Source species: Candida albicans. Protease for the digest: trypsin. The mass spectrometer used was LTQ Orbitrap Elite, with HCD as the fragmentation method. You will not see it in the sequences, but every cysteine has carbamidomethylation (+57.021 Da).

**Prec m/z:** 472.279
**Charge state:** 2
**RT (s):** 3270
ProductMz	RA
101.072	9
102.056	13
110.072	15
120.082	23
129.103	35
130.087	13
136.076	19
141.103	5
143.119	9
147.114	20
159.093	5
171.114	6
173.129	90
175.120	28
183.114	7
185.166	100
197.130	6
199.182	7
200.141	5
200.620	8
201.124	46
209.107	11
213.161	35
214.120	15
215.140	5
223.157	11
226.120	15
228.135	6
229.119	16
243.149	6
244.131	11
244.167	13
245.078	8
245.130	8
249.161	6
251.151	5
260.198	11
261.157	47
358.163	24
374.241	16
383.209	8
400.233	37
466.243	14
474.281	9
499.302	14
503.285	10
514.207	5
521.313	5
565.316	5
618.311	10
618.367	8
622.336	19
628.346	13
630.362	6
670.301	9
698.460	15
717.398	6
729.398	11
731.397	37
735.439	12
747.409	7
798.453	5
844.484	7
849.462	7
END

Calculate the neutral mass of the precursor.
It comes to 942.543 Da, via (m/z − 1.00728) × 2.

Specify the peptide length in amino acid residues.
8 residues.

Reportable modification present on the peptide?
No modifications to list.

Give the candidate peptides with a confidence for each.
1. VIIDEINK, 0.99

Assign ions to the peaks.
102.056 imm(E); 129.103 y1-H2O; 130.087 y1-NH3; 147.114 y1; 185.166 a2; 213.161 b2; 244.131 y2-NH3; 261.157 y2; 358.163 int. IDE; 374.241 y3; 503.285 y4; 618.311 y5; 731.397 y6; 844.484 y7
Likely co-fragmented peptide: AHSSMVGLEVPQR, charge 3, m/z 470.91; its peaks: 175.120 y1; 400.233 y3; 499.302 y4; 514.207 b5; 628.346 y5; 670.301 b7; 798.453 y7